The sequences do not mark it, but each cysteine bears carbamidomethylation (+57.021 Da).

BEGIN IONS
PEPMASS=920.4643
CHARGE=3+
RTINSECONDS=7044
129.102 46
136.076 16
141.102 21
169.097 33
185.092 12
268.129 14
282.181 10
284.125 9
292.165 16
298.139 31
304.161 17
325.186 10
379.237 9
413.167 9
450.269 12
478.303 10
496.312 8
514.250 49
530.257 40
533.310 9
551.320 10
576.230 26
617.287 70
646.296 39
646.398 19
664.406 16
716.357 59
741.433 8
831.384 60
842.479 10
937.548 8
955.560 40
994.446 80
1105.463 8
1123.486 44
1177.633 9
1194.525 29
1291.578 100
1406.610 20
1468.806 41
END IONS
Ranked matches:
* YKPAPLATLPSTLDPAEYDVSPET[Formyl]R, 85%
Calculated mass: 2758.3701 Da
Protein: NADH dehydrogenase [ubiquinone] 1 beta subcomplex subunit 4 (Ndufb4, Q9CQC7)
Residues: 6-30
Neutral mass: 2758.371 Da
Residues the ladder does not order: Y1-K2, P3-A7, P10-L13, P22-E23, T24-R25
Annotation: 136.076 imm. Y, 141.102 int(PA-CO), 169.097 int(PA), 185.092 int(PS), 282.181 int(APL), 284.125 int(DPA), 292.165 b2, 298.139 int(PAE), 304.161 y2, 379.237 int(PAPL), 413.167 int(DPAE), 450.269 int(PAPLA), 496.312 int(PLATL), 514.250 int(PSTLD), 530.257 y4, 551.320 int(PAPLAT), 576.230 int(PAEYD), 617.287 y5, 646.296 y11++, 716.357 y6, 741.433 b7, 831.384 y7, 842.479 b8, 937.548 b9-H2O, 955.560 b9, 994.446 y8, 1123.486 y9, 1194.525 y10, 1291.578 y11, 1406.610 y12, 1468.806 b14

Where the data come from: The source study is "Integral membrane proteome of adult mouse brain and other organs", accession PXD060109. Sample species: Mus musculus. Conditions of this sample: genotype: wild type; material: heart; extract: integral membrane fraction (carbonate-extracted); time: adult. Proteins were proteolysed with trypsin.